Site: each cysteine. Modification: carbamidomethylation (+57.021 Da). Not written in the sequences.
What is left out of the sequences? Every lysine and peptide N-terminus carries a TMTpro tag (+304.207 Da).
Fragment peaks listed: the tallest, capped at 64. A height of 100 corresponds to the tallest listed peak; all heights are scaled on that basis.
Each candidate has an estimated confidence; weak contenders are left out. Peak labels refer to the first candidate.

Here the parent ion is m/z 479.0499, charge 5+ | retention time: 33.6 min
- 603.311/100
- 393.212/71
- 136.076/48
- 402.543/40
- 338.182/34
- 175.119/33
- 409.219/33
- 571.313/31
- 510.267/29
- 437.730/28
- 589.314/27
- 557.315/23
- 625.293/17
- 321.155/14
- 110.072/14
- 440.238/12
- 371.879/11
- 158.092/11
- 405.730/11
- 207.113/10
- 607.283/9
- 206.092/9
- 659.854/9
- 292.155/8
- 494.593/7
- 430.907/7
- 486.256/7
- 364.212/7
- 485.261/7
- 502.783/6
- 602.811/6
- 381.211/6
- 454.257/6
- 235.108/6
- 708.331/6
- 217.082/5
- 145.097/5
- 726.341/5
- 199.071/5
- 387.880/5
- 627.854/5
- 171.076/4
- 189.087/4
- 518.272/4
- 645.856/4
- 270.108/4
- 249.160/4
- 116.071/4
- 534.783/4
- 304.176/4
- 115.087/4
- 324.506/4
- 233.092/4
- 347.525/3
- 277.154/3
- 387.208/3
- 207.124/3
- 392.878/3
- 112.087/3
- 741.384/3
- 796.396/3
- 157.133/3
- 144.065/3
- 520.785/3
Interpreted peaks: immonium H at 110.072, immonium R-NH3 at 112.087, immonium Y at 136.076, y1-NH3 at 158.092, y1 at 175.119, internal TD-CO at 189.087, internal TD-H2O at 199.071, internal YA-CO at 207.113, internal TD at 217.082, internal YA at 235.108, internal IY-CO at 249.160, internal IY at 277.154, b4^3 at 292.155, y2-NH3 at 321.155, b5^3 at 324.506, y2 at 338.182, b3^2 at 364.212, b7^3 at 402.543, y3 at 409.219, b4^2 at 437.730, b8^3 at 440.238, b5^2 at 486.256, b9^3 at 494.593, y4 at 510.267, b10^3 at 518.272, b6^2 at 534.783, b7^2 at 603.311, y5-H2O at 607.283, y5 at 625.293, b8^2 at 659.854, y6-H2O at 708.331, y6 at 726.341, b9^2 at 741.384
Peptide call: RHEM(+15.99)PPHIYAITDTAYR
ID confidence: 99%
PTMs: oxidation on M4
Formula: C100[13C]7H164N28[15N]2O30S
Calculated monoisotopic mass: 2390.2126 Da
Intensity explained: 65%
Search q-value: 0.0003
Protein: Myosin-9 (MYH9, P35579)
Protein's organism: Homo sapiens
Order taken from the database: R1-E3

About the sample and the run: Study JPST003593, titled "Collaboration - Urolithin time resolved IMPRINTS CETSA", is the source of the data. Sample source (organism): Homo sapiens. HEK293 cells treated, heat-challenged (IMPRINTS-CETSA), soluble proteins digested, TMT16-labelled, pooled and fractionated offline; fractions analysed by LC-MS/MS on a Q Exactive. Experimental condition: strain: HEK293; material: cells; fraction: 8. Proteins were cut into peptides with trypsin. Precursors were fragmented using HCD; instrument: Q Exactive.